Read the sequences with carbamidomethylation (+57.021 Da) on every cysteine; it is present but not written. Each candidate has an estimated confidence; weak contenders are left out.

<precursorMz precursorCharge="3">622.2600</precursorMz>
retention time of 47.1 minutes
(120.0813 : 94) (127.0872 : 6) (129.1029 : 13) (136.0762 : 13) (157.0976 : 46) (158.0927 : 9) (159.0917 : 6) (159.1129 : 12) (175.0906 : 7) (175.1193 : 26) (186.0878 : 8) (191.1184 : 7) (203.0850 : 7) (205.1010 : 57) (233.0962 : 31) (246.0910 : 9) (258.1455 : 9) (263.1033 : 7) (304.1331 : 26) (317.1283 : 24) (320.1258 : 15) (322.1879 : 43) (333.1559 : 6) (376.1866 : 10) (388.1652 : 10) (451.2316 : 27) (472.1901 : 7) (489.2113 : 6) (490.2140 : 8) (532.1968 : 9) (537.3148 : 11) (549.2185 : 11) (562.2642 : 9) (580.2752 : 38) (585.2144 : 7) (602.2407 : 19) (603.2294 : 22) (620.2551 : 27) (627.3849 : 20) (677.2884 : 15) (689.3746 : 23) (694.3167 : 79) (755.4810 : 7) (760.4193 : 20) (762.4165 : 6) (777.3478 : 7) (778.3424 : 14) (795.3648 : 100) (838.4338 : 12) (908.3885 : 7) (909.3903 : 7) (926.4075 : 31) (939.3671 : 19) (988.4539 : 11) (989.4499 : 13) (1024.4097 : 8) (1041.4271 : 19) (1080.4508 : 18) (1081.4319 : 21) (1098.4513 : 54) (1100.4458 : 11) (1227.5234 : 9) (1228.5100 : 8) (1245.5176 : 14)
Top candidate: TMAMNAFGDMTNEEFR - 99%
Monoisotopic mass: 1863.7590 Da; Precursor error: -0.4 ppm; Protein's organism: Homo sapiens; Precursor neutral mass: 1863.758 Da
Annotated peaks:
y6+: 795.3648
immonium F: 120.0813
y5+: 694.3167
a2+: 205.1010
y9+: 1098.4513
y2+: 322.1879
y4+: 580.2752
y7+: 926.4075
b2+: 233.0962
b6+: 620.2551
y3+: 451.2316
y1+: 175.1193
b3+: 304.1331
int. AMN: 317.1283
b6-NH3+: 603.2294
y9-NH3+: 1081.4319
b6-H2O+: 602.2407
b9+: 939.3671
y8+: 1041.4271
y9-H2O+: 1080.4508
y5-NH3+: 677.2884
int. FGD: 320.1258
y10+: 1245.5176
y6-NH3+: 778.3424
b5+: 549.2185
int. AMNA: 388.1652
y10-H2O+: 1227.5234
y1-NH3+: 158.0927
b5-NH3+: 532.1968
int. MN: 246.0910
y4-H2O+: 562.2642
int. NA: 186.0878
y8-NH3+: 1024.4097
int. MA-CO: 175.0906
y6-H2O+: 777.3478
y7-H2O+ isotope: 909.3903
int. MA: 203.0850
y7-H2O+: 908.3885
int. NAF: 333.1559

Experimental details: Derived from Homo sapiens. Fragmented using HCD.